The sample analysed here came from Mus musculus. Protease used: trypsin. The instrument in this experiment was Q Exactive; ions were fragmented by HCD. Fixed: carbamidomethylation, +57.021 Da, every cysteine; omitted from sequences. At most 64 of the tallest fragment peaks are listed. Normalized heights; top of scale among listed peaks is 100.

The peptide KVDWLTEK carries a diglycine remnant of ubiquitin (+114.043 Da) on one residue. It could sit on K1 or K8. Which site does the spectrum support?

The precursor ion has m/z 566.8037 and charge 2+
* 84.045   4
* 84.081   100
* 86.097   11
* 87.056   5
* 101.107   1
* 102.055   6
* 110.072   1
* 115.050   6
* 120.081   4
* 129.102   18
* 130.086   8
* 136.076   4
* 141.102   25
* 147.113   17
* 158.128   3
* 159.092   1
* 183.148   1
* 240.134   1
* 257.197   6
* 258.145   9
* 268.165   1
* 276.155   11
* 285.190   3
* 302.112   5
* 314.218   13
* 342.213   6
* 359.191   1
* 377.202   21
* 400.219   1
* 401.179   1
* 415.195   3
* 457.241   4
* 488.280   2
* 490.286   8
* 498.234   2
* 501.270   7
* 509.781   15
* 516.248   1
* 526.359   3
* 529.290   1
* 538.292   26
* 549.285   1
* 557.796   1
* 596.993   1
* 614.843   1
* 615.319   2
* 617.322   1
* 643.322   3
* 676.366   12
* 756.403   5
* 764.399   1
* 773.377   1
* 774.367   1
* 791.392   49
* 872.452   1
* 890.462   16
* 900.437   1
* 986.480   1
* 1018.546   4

Site: K1. Peptide: K[GG]VDWLTEK. Supporting ion data: y_1 at 147.113, y_3 at 377.202 and y_6 at 791.392. Fit: K1, not K8.

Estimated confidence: near certain
Ion assignments: 84.05 [immonium E-H2O], 84.08 [immonium K-NH3], 86.10 [immonium L/I], 101.11 [immonium K], 102.06 [immonium E], 129.10 [y_1-H2O], 130.09 [y_1-NH3], 147.11 [y_1], 159.09 [immonium W], 258.15 [y_2-H2O], 276.16 [y_2], 302.11 [int DW], 314.22 [a_2], 342.21 [b_2], 359.19 [y_3-H2O], 377.20 [y_3], 401.18 [int VDW], 415.20 [int DWL], 457.24 [b_3], 490.29 [y_4], 516.25 [int DWLT], 557.80 [precursor-H2O^2], 643.32 [b_4], 676.37 [y_5], 756.40 [b_5], 773.38 [y_6-H2O], 774.37 [y_6-NH3], 791.39 [y_6], 872.45 [y_7-H2O], 890.46 [y_7]